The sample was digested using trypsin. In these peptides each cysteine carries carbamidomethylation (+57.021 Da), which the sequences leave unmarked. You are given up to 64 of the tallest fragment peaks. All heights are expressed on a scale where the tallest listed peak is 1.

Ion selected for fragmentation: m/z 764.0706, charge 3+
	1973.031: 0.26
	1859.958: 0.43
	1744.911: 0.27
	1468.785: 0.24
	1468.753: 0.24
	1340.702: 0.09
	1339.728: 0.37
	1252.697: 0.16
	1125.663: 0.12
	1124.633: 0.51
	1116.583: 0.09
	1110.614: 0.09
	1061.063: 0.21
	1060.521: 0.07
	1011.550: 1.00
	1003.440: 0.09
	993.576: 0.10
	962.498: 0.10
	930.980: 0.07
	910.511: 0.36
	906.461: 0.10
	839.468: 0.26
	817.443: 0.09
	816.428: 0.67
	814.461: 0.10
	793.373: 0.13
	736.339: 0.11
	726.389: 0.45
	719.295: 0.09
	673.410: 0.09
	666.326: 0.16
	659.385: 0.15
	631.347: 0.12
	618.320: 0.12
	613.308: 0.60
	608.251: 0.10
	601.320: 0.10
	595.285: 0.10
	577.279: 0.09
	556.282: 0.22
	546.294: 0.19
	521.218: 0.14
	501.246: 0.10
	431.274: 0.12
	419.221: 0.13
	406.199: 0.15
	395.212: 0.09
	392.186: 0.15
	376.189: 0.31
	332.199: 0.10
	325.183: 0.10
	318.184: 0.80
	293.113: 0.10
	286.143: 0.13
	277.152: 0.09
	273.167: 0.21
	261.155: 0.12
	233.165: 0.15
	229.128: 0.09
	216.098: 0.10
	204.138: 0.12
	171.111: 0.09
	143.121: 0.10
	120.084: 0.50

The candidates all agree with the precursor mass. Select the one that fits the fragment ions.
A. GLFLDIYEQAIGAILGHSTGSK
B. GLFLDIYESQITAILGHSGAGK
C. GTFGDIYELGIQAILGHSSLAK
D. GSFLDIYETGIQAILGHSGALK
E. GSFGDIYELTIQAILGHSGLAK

B. Ion matches (b and y): 11 for A, 22 for B, 1 for C, 0 for D and 0 for E.

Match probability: 99%
What each peak is: 120.084 imm. F | 143.121 a2 | 171.111 b2 | 204.138 y2 | 216.098 internal SQ | 293.113 internal YE | 318.184 b3 | 332.199 y4 | 376.189 internal FLD | 406.199 internal IYE | 419.221 y5 | 431.274 b4 | 546.294 b5 | 556.282 y6 | 595.285 y7-H2O | 613.308 y7 | 659.385 b6 | 726.389 y8 | 816.428 y16²⁺ | 839.468 y9 | 910.511 y10 | 1011.550 y11 | 1124.633 y12 | 1252.697 y13 | 1339.728 y14 | 1468.785 y15 | 1744.911 y17 | 1859.958 y18 | 1973.031 y19